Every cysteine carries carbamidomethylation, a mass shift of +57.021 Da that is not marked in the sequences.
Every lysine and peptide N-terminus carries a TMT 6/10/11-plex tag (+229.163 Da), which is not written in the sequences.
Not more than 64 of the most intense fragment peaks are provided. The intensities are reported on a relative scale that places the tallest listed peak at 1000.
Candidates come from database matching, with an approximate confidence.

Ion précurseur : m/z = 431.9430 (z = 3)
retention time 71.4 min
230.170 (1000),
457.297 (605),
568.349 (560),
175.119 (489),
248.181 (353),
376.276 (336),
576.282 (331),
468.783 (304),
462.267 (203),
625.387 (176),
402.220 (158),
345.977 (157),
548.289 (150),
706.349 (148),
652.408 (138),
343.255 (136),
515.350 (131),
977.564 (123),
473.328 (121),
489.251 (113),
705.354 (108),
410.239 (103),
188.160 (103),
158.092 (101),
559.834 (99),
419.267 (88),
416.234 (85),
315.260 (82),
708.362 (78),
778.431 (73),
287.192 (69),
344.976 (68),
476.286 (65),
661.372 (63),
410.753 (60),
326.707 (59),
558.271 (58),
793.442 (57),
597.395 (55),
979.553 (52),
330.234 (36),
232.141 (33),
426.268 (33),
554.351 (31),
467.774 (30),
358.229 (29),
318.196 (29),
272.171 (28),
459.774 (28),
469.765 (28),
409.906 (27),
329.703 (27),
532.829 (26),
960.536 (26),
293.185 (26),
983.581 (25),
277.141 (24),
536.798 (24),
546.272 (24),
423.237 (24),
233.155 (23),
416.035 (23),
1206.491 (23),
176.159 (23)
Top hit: INPAHRK
Certainty: 95%
Molecular formula: C52[13C]8H102N16[15N]2O13
Matched intensity: 39%
Bonds covered: 5 of 6
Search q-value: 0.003
Source protein: Cytoplasmic dynein 1 heavy chain 1 (DYNC1H1, Q14204)
Protein positions: 452-458
Organism: Homo sapiens
Residues whose order the peaks leave open: H5-R6
Identified fragments: [(230.170, "tag ion"), (315.260, "a1"), (326.707, "y3-NH3(2+)"), (343.255, "b1"), (376.276, "y1"), (410.753, "y5-NH3(2+)"), (419.267, "y5(2+)"), (426.268, "parent-NH3(3+)"), (457.297, "b2"), (459.774, "b6(2+)"), (467.774, "y6-NH3(2+)"), (476.286, "y6(2+)"), (515.350, "y2-NH3"), (554.351, "b3"), (597.395, "a4"), (625.387, "b4"), (652.408, "y3-NH3")]

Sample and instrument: The origin of the sample is Homo sapiens. Sample details: material: lung tissue; clinical group: never-smoker lung adenocarcinoma without EGFR or ALK alteration; extract: tryptic peptides, high-pH reversed-phase fraction, global proteome; fraction: 17. Proteins were cut into peptides with trypsin. MS instrument: Q Exactive | fragmentation: HCD.